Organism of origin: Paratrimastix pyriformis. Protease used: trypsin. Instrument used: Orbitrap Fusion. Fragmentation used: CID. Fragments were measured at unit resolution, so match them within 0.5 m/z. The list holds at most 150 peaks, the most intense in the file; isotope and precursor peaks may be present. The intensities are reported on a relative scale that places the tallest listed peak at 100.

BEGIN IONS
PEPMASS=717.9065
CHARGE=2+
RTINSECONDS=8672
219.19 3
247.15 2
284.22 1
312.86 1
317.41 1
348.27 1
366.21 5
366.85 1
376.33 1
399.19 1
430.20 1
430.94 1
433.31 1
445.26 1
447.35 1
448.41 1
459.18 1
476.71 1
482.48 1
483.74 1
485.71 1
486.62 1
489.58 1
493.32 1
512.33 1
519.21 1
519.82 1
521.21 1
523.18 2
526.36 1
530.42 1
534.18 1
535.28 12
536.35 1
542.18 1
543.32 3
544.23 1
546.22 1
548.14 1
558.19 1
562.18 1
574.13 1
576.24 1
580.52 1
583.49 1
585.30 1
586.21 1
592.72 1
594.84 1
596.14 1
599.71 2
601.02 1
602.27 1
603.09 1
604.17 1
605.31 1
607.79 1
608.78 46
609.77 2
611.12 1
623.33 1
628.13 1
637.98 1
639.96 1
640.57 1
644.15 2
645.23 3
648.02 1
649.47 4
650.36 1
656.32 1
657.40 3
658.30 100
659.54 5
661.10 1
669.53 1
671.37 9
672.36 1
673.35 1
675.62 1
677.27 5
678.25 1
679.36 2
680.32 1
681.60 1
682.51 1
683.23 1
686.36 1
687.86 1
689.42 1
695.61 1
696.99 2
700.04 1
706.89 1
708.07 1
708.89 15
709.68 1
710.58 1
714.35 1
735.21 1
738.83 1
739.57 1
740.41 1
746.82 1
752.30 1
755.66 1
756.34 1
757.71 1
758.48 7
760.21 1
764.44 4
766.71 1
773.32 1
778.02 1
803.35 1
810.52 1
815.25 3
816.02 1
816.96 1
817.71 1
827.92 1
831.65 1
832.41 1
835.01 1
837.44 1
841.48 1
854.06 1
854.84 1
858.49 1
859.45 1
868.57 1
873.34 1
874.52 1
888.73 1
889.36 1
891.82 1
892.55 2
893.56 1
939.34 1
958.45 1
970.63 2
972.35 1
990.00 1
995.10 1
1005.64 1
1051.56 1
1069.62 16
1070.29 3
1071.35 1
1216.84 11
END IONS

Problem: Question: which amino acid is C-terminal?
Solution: T = threonine.

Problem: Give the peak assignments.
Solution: 219.19 [y2 +VT], 366.21 [y3 +F], 677.27 [y6 +PDV], 764.44 [y7 +S], 543.32 [b3 +(tmt)-SLL], 671.37 [b4 +Q], 758.48 [b5 +S], 1069.62 [b8 +PDV], 1216.84 [b9 +F], 708.89 [p-H2O++], 544.23 [b3 13C], 672.36 [b4 13C], 678.25 [y6 13C]

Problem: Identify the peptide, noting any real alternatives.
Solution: (tmt)-SLLQSPDVFVT
Confidence: 0.99

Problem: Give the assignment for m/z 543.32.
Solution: m/z 543.32, ion b3, the first 3 residues (SLL), charge 1+.